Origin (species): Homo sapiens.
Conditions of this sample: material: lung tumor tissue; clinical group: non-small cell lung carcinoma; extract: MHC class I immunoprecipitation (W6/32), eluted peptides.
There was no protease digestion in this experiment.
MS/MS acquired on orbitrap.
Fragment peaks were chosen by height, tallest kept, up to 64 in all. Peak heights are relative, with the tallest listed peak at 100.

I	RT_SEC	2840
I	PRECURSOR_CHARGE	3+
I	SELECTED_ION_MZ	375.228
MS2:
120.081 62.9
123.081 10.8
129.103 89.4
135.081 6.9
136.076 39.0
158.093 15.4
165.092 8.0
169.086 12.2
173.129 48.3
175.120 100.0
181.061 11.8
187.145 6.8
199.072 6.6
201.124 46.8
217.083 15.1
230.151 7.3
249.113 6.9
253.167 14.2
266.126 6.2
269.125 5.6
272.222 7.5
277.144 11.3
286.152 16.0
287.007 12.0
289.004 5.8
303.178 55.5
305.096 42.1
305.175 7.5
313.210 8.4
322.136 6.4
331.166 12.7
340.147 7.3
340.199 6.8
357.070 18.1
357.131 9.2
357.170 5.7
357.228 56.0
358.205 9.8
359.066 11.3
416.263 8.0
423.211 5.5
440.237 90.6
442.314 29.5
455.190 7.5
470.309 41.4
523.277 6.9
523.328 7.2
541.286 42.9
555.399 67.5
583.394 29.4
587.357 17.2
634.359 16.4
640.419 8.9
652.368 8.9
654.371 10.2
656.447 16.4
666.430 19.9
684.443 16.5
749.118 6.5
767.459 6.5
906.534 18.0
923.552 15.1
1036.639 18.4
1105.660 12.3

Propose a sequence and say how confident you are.
SLRLLTHQR (prob. 0.99)

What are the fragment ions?
y1 = 175.120, y2 = 303.178, y3 = 440.237, y4 = 541.286, y5 = 654.371, y6 = 767.459, y7 = 923.552, y8 = 1036.639, b2 = 201.124, b3 = 357.228, b4 = 470.309, b5 = 583.394, b6 = 684.443, y1-NH3 = 158.093, y2-NH3 = 286.152, y3-NH3 = 423.211, y4-H2O = 523.277, y7-NH3 = 906.534, b3-NH3 = 340.199, b6-H2O = 666.430, a2 = 173.129, a4 = 442.314, a5 = 555.399, a6 = 656.447, int. HQ = 266.126

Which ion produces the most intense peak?
That peak, m/z 175.120, is y1: the last residue (R), charge 1+.

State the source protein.
Condensin-2 complex subunit H2 (NCAPH2, Q6IBW4), residues 581 to 589.